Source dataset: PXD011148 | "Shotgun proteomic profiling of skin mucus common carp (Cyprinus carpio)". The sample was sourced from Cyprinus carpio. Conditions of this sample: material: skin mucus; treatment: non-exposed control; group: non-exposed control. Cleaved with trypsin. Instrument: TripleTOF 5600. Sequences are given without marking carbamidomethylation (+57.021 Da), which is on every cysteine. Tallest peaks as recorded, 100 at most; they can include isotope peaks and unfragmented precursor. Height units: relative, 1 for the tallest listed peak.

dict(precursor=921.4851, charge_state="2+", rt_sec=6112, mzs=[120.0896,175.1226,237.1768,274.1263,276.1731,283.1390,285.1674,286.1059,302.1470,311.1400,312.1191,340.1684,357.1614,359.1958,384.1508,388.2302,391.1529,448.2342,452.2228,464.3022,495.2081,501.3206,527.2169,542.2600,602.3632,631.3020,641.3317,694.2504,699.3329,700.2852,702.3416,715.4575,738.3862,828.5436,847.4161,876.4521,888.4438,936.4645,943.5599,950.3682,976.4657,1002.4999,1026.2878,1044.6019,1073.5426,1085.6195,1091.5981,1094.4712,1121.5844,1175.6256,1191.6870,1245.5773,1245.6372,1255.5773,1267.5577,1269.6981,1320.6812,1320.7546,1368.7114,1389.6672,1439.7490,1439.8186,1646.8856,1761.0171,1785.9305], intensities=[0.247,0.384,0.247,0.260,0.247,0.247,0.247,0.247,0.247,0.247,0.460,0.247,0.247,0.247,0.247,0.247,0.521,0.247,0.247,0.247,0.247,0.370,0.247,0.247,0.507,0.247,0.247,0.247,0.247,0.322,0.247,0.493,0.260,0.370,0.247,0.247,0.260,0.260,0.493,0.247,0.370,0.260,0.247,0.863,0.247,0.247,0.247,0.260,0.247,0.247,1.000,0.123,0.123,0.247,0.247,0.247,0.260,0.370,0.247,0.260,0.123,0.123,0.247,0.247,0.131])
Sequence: YGSTLEFTDILTLVNR
Estimated confidence: high, 99%
Mods: none | Elemental formula: C83H132N20O27 | Calculated mass: 1840.9571 Da | Matched intensity: 26% | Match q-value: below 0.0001
Assigned peaks: y1 = 175.1226; int. GSTL = 359.1958; y3 = 388.2302; y4 = 501.3206; y5 = 602.3632; y6 = 715.4575; y7 = 828.5436; y8 = 943.5599; y9 = 1044.6019; y10 = 1191.6870